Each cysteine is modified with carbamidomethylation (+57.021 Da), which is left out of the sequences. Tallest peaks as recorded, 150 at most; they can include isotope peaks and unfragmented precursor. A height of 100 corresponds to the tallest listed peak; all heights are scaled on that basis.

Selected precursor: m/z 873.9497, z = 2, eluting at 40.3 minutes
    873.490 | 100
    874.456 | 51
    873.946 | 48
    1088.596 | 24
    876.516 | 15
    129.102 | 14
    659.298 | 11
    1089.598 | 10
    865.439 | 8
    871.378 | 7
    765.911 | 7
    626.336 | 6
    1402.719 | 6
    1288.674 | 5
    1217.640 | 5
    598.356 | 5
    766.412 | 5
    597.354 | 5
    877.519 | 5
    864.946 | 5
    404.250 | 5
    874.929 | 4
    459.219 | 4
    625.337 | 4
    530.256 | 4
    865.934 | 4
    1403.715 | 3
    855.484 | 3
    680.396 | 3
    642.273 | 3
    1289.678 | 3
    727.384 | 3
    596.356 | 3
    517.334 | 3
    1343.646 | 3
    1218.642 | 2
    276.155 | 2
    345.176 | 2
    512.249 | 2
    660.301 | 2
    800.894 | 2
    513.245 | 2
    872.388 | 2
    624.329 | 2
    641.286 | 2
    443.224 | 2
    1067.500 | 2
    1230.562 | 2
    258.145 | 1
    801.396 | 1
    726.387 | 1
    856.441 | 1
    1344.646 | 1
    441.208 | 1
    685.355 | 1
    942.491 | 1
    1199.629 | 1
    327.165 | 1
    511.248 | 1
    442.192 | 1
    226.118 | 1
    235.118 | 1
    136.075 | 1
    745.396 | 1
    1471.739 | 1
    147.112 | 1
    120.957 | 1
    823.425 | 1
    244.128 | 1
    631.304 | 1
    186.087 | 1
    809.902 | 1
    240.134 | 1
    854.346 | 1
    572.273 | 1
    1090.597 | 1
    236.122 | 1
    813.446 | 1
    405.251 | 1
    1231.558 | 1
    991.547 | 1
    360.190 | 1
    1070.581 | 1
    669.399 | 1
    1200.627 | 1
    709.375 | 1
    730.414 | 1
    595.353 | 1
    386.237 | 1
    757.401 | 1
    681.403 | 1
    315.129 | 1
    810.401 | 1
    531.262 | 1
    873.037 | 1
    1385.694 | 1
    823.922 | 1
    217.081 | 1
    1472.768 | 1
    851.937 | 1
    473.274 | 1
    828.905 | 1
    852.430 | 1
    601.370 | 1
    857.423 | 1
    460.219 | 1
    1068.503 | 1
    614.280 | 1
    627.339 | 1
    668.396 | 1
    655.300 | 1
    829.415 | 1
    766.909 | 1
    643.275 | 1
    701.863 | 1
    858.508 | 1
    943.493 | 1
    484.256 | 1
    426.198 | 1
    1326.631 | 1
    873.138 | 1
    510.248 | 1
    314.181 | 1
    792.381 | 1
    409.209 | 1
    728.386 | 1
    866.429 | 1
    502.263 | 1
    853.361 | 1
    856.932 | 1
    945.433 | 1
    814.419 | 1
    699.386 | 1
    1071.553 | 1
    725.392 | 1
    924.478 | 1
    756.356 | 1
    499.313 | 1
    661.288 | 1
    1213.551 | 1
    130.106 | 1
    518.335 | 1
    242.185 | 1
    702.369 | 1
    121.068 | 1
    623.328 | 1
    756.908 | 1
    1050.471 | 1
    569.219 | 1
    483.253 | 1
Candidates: {"TDKNAEPDPVYIKEK": "99%"}
Calculated monoisotopic mass: 1745.8836 Da; Precursor mass error: +0.7 ppm; Bonds covered: 13 of 14; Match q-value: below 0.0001; Precursor neutral mass: 1745.885 Da; Order not shown by the fragments: P9-V10
Ion assignments: 147.112 = y1; 276.155 = y2; 404.250 = y3; 517.334 = y4; 680.396 = y5; 876.516 = y7; 991.547 = y8; 1088.596 = y9; 1217.640 = y10; 1288.674 = y11; 1402.719 = y12; 701.863 = y12^2; 765.911 = y13^2; 823.425 = y14^2; 217.081 = b2; 345.176 = b3; 459.219 = b4; 530.256 = b5; 659.298 = b6; 756.356 = b7; 871.378 = b8; 1067.500 = b10; 1230.562 = b11; 1343.646 = b12; 1471.739 = b13; 800.894 = b14^2; 129.102 = y1-18; 258.145 = y2-18; 386.237 = y3-18; 858.508 = y7-18; 1070.581 = y9-18; 1199.629 = y10-18; 1385.694 = y12-17; 756.908 = y13-18^2; 757.401 = y13-17^2; 814.419 = y14-18^2; 327.165 = b3-18; 441.208 = b4-18; 442.192 = b4-17; 512.249 = b5-18; 641.286 = b6-18; 642.273 = b6-17; 853.361 = b8-18; 854.346 = b8-17; 1050.471 = b10-17; 792.381 = b14-17^2; 502.263 = a5; 631.304 = a6; 864.946 = precursor-18^2; 865.439 = precursor-17^2; 873.946 = precursor^2; 186.087 = NA internal; 242.185 = IK internal; 244.128 = DK internal; 314.181 = KNA internal; 315.129 = NAE internal; 360.190 = PVY internal; 405.251 = YIK internal; 409.209 = PDPV internal; 443.224 = KNAE internal; 473.274 = PVYI internal; 572.273 = PDPVY internal; 601.370 = PVYIK internal; 685.355 = PDPVYI internal; 730.414 = PVYIKE internal; 136.075 = immonium Y; 130.106 = y1-18 isotope; 460.219 = b4 isotope; 518.335 = y4 isotope; 531.262 = b5 isotope; 643.275 = b6-17 isotope; 660.301 = b6 isotope; 681.403 = y5 isotope; 702.369 = y12^2 isotope; 766.412 = y13^2 isotope; 766.909 = y13^2 2nd isotope; 801.396 = b14^2 isotope; 823.922 = y14^2 isotope; 865.934 = precursor-17^2 isotope; 866.429 = precursor-17^2 2nd isotope; 872.388 = b8 isotope; 877.519 = y7 isotope; 1068.503 = b10 isotope; 1089.598 = y9 isotope; 1090.597 = y9 2nd isotope; 1200.627 = y10-18 isotope; 1218.642 = y10 isotope; 1231.558 = b11 isotope; 1289.678 = y11 isotope; 1344.646 = b12 isotope; 1403.715 = y12 isotope

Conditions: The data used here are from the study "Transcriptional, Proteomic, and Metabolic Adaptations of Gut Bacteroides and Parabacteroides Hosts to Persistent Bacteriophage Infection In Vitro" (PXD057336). Enzymatic digestion was performed using trypsin. MS/MS on Orbitrap Exploris 480, fragmentation by HCD.